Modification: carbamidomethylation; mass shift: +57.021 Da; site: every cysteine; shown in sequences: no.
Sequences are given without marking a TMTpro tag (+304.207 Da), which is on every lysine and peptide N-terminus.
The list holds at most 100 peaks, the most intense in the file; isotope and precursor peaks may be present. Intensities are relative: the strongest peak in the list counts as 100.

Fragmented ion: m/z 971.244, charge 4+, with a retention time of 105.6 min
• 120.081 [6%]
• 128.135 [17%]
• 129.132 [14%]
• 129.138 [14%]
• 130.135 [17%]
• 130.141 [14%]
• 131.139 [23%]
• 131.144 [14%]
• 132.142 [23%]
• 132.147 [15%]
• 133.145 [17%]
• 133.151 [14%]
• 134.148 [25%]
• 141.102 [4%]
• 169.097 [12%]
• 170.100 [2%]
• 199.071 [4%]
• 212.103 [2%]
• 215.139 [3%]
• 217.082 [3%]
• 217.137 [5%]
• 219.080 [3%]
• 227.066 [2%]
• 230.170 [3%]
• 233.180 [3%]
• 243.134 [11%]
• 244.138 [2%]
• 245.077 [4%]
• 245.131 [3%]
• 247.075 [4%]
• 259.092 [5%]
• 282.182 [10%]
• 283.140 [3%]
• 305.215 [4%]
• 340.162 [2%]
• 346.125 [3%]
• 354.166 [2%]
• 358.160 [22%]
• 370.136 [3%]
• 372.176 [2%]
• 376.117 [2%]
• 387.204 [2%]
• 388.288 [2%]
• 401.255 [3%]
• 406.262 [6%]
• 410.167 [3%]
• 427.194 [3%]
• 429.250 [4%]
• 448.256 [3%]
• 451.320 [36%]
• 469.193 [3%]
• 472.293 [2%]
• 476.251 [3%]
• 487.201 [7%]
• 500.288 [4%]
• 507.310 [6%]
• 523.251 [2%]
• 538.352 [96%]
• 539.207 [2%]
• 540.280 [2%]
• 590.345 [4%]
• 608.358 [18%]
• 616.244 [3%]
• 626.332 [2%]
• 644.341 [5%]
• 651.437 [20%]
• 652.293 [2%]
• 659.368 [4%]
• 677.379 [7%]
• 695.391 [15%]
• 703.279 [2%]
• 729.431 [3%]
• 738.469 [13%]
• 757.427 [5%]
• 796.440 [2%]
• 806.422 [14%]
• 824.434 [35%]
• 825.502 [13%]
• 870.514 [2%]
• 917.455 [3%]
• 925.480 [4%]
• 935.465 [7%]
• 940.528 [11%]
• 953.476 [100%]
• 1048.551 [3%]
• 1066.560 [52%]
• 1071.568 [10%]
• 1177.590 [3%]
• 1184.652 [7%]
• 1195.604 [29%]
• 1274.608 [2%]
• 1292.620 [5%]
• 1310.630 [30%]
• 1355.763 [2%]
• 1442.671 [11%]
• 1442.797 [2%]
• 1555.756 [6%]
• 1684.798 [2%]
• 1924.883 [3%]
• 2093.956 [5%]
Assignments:
120.081	Imm-F
128.135	tag reporter
129.132	tag reporter
129.138	tag reporter
130.135	tag reporter
130.141	tag reporter
131.139	tag reporter
131.144	tag reporter
132.142	tag reporter
132.147	tag reporter
133.145	tag reporter
133.151	tag reporter
134.148	tag reporter
141.102	int(PA-CO)
169.097	int(PA)
170.100	int(PA) M+1
199.071	int(SE-H2O)
212.103	int(NP)
215.139	int(EL-CO)
217.082	int(SE)
217.137	int(ML-CO)
219.080	int(DM-CO)
227.066	int(ED-H2O)
243.134	int(EL)
244.138	int(EL) M+1
245.077	int(ED)
245.131	int(ML)
247.075	int(DM)
259.092	int(EE)
282.182	int(PAI)
283.140	int(NPA)
305.215	intact tag
340.162	int(GNPA)
346.125	int(SEE)
354.166	int(EEL-H2O)
358.160	int(LED)
372.176	int(EEL)
376.117	int(EDM)
406.262	b1
429.250	int(PAIF)
451.320	y1
487.201	int(ELED)
500.288	int(PAIFA)
507.310	b2
538.352	y2
590.345	b3-H2O
608.358	b3
651.437	y3
677.379	b4-H2O
695.391	b4
738.469	y4
796.440	a5
806.422	b5-H2O
824.434	b5
825.502	y5
925.480	a6
935.465	b6-H2O
940.528	y6
953.476	b6
1048.551	b7-H2O
1066.560	b7
1071.568	y7
1177.590	b8-H2O
1184.652	y8
1195.604	b8
1292.620	b9-H2O
1310.630	b9
1924.883	b15-NH3
What it could be:
  TTTSEELEDMLESGNPAIFASGIIMDSSISK | near certain, 99%
Modified residues: only the fixed ones | Monoisotopic mass: 3880.9459 Da | Intensity explained: 90% | Protein match: Syntaxin-1A (Stx1a, P32851) | Species: Rattus norvegicus | Residues the ladder does not order: M10-I23

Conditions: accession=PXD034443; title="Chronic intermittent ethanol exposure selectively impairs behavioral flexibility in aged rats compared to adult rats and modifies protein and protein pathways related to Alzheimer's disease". The sample analysed here came from Rattus norvegicus. Sample details: material: hippocampus; time: aged (70 weeks old at start); tmt mix: ethanol gavage and water gavage rats; fraction: 23. Protease: trypsin. Recorded on Q Exactive HF.